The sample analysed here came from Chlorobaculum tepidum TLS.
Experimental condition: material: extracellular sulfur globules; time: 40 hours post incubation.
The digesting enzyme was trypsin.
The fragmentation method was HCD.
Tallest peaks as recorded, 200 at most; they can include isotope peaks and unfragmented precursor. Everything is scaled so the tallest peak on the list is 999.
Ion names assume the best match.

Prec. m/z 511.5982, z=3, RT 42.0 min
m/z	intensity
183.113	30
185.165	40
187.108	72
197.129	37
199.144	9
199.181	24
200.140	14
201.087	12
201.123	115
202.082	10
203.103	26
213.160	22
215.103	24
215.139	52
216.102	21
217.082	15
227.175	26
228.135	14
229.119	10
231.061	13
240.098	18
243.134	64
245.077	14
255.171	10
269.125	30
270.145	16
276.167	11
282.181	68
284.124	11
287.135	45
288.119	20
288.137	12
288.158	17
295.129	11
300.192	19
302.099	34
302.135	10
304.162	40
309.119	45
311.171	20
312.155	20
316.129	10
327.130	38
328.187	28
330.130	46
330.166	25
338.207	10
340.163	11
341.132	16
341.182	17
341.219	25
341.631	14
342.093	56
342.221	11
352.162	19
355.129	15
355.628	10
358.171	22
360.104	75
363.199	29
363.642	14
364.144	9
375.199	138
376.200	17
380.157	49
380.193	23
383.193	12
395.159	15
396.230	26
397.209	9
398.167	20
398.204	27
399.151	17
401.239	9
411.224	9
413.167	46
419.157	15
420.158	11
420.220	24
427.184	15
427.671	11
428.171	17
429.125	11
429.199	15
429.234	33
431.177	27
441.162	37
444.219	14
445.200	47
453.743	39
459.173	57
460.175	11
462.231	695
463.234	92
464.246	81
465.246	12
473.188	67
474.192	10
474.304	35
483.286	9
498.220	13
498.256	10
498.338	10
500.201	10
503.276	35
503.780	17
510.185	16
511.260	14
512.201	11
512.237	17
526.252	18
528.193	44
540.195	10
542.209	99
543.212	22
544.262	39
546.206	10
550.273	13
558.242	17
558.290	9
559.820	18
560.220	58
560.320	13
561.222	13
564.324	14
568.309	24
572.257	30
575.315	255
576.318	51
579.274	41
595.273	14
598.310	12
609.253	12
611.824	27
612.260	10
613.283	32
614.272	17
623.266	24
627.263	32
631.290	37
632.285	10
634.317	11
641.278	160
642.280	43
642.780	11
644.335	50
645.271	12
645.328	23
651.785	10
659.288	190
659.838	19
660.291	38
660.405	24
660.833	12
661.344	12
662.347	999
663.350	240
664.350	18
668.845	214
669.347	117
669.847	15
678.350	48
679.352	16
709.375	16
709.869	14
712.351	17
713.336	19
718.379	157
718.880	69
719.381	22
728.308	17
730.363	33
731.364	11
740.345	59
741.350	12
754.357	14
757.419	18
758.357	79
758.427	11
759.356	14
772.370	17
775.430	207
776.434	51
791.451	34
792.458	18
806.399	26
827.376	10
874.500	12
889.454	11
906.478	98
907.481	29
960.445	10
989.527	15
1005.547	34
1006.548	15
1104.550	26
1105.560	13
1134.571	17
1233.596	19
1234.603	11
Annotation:
304.162: y2 +ER
375.199: y3 +A
462.231: y4 +S
575.315: y5 +I
288.158: y5^2
662.347: y6 +S
775.430: y7 +I
874.500: y8 +V
989.527: y9 +D
1104.550: y10 +D
1233.596: y11 +E
187.108: b2 +VS
300.192: b3 +I
429.234: b4 +E
544.262: b5 +D
659.288: b6 +D
758.357: b7 +V
287.135: y2-NH3
358.171: y3-NH3
444.219: y4-H2O
445.200: y4-NH3
558.290: y5-NH3
644.335: y6-H2O
757.419: y7-H2O
282.181: b3-H2O
411.224: b4-H2O
526.252: b5-H2O
641.278: b6-H2O
740.345: b7-H2O
401.239: a4
631.290: a6
730.363: a7
183.113: int(SI-H2O)
185.165: int(VI-CO)
201.087: int(AE)
201.123: int(SI)
213.160: int(VI)
215.103: int(DV)
215.139: int(IE-CO)
217.082: int(ED-CO)
231.061: int(DD)
243.134: int(IE)
245.077: int(ED)
288.119: int(SAE)
312.155: int(SIE-H2O)
328.187: int(DVI)
330.130: int(DDV)
330.166: int(SIE)
342.093: int(EDD-H2O)
360.104: int(EDD)
459.173: int(EDDV)
473.188: int(IEDD)
288.137: y2-NH3 M+1
376.200: y3 M+1
460.175: int(EDDV) M+1
463.234: y4 M+1
474.192: int(IEDD) M+1
576.318: y5 M+1
642.280: b6-H2O M+1
660.291: b6 M+1
663.350: y6 M+1
664.350: y6 M+2
731.364: a7 M+1
741.350: b7-H2O M+1
758.427: y7-H2O M+1
759.356: b7 M+1
776.434: y7 M+1
1105.560: y10 M+1
1234.603: y11 M+1
Proposed peptide: VSIEDDVISISAER (near certain, 99%)
Calculated mass: 1531.7730 Da; Bonds covered: 11 of 13; Precursor neutral mass: 1531.773 Da